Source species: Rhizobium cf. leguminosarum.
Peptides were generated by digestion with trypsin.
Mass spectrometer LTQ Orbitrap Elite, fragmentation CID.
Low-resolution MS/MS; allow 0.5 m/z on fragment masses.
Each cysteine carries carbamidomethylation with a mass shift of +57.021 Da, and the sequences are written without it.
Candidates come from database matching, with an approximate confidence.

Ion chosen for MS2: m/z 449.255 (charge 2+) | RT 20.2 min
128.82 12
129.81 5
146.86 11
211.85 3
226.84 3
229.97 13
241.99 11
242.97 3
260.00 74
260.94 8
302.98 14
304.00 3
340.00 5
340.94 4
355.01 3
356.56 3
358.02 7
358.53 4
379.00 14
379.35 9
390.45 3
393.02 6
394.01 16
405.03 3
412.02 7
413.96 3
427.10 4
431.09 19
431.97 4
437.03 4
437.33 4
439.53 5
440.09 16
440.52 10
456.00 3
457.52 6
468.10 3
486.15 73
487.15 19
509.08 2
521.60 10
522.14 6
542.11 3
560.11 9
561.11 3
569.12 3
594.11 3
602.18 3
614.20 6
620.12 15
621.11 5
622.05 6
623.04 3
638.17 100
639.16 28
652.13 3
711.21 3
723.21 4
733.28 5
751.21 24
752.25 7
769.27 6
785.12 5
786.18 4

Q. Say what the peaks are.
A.
638.17	b_6+
260.00	y_2+
486.15	y_4+
639.16	b_6+ iso1
751.21	b_7+
487.15	y_4+ iso1
394.01	b_4-H2O+
440.09	prec-H2O++
620.12	b_6-H2O+
241.99	y_2-H2O+
146.86	y_1+
752.25	b_7+ iso1
412.02	b_4+
614.20	y_5+
769.27	y_7-NH3+
733.28	b_7-H2O+
723.21	a_7+
468.10	y_4-H2O+
509.08	b_5+

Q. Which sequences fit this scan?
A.
1. (pyro)-QATKPEIK - 98%

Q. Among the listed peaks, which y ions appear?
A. y1, y2, y4 and y5.

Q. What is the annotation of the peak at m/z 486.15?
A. That's y_4+ at m/z 486.15, in other words the last 4 residues (PEIK), charge 1+.